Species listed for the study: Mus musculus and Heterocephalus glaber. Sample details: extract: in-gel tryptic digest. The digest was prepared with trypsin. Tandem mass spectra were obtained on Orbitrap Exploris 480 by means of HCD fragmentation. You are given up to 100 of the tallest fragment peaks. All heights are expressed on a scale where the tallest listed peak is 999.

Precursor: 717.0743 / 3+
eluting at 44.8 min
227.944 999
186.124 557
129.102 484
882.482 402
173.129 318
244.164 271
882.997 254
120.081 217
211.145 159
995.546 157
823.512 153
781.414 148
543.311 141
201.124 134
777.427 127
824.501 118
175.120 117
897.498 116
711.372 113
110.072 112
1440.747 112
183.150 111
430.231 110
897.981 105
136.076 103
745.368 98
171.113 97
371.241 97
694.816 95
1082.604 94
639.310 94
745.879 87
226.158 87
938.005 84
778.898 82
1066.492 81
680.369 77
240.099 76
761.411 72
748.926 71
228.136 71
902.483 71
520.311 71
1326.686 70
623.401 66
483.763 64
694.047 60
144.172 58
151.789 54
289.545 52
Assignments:
244.164: y2
430.231: y4
543.311: y5
680.369: y6
781.414: y7
882.482: y8
995.546: y9
1082.604: y10
1326.686: y12
1440.747: y14
777.427: y15²⁺
201.124: b2
823.512: b9
129.102: y1-H2O
938.005: y18-NH3²⁺
173.129: a2
228.136: int. LGG
110.072: immonium H
120.081: immonium F
Putative peptide: SIGKPLLGGPFSLTTHIGEPK (prob. 0.99)
Theoretical neutral mass: 2148.1943 Da | Precursor error: +3.2 ppm | Intensity explained: 43% | Precursor neutral mass: 2148.201 Da | Order not fixed by the main ion series: S1-I2, G3-L6, P10-F11, G18-E19, P20-K21